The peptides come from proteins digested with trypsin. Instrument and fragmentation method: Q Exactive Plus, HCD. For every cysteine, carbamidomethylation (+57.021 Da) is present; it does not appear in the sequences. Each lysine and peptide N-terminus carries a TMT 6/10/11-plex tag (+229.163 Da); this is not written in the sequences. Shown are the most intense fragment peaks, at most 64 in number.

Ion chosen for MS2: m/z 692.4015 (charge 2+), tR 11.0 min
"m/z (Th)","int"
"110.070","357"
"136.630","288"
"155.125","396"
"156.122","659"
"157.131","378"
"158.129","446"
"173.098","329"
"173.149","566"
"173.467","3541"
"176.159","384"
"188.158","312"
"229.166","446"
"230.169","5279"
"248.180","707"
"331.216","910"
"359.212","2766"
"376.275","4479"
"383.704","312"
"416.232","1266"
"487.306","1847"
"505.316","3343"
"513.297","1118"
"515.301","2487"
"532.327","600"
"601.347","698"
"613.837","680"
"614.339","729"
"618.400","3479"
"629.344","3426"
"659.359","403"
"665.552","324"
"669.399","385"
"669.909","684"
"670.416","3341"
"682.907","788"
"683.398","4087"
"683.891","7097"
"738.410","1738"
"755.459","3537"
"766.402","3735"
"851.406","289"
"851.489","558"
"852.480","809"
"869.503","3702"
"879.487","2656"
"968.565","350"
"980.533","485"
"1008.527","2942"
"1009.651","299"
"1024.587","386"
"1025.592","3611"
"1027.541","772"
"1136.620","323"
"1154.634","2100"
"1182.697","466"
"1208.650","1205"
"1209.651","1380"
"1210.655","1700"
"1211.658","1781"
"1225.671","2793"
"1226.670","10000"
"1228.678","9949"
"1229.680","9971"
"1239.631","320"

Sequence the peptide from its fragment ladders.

Precursor record: m/z 692.4015 | charge 2+ | neutral mass 1382.788 Da.

From the C-terminus, the y series, with water plus one proton (19.018) as its origin:
y1 376.275: +357.257 = K(+229.16)
y2 505.316: +129.041 = E
y3 618.400: +113.084 = L/I
y4 755.459: +137.059 = H
y5 869.503: +114.044 = N
y6 968.565: +99.062 = V
y7 1025.592: +57.027 = G
Between the last y ion and the whole peptide (MH+): 358.20 = E with the terminal +229.16

From the N-terminus, the b series, with one proton (1.007) as its origin:
b1 359.212: +358.205 = E with the terminal +229.16
b2 416.232: +57.020 = G
b3 515.301: +99.069 = V
b4 629.344: +114.043 = N
b5 766.402: +137.058 = H
b6 879.487: +113.085 = L/I
b7 1008.527: +129.040 = E
Step from the last b ion to MH+ less water: 357.26 = K(+229.16)

Peptide: EGVNHLEK | calculated mass: 1382.792 Da. Telling L from I takes more than these masses.

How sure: 99%
Labelled peaks: 683.891 is precursor-17^2; 230.169 is tag ion; 376.275 is y1; 683.398 is precursor-18^2; 766.402 is b5; 869.503 is y5; 1025.592 is y7; 755.459 is y4; 618.400 is y3; 629.344 is b4; 505.316 is y2; 1008.527 is b7; 359.212 is b1; 879.487 is b6; 515.301 is b3; 487.306 is a3; 738.410 is a5; 416.232 is b2; 513.297 is y7^2; 331.216 is a1; 852.480 is y5-17; 601.347 is a4; 851.489 is y5-18; 980.533 is a7; 110.070 is imm H; 968.565 is y6; 383.704 is b5^2